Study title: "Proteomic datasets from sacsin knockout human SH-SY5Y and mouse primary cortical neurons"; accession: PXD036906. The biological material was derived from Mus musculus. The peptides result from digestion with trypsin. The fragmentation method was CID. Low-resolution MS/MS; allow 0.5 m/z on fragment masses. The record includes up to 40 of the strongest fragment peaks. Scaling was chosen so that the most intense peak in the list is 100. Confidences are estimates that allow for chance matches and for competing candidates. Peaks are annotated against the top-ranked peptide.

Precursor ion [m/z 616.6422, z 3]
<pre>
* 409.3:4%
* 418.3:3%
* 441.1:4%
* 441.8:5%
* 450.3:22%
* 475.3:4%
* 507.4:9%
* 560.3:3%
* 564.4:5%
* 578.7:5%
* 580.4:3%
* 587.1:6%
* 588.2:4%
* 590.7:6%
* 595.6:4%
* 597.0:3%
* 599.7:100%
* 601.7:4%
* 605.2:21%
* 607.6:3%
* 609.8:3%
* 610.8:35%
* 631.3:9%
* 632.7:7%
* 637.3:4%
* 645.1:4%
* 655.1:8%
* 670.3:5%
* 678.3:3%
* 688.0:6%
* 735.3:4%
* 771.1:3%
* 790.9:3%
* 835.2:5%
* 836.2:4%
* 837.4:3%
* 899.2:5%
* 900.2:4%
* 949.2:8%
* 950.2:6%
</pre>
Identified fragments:
m/z 899.2: y7
m/z 450.3: y7++
m/z 507.4: y8++
m/z 835.2: b5
m/z 949.2: b6
m/z 631.3: y10++ or b9++
m/z 610.8: prec-H2O+++
Match: [TMT6plex]-ELDTFNPNTPEWR
Conf.: 90%
Next best: nothing close
PTMs: a TMT 6/10/11-plex tag on the N-terminus; Calculated mass: 1846.9053 Da; Precursor error: -0.3 ppm; Bonds covered: 2 of 12; Species: Mus musculus; Observed mass: 1846.905 Da; Order taken from the database: E1-F5, P7-R13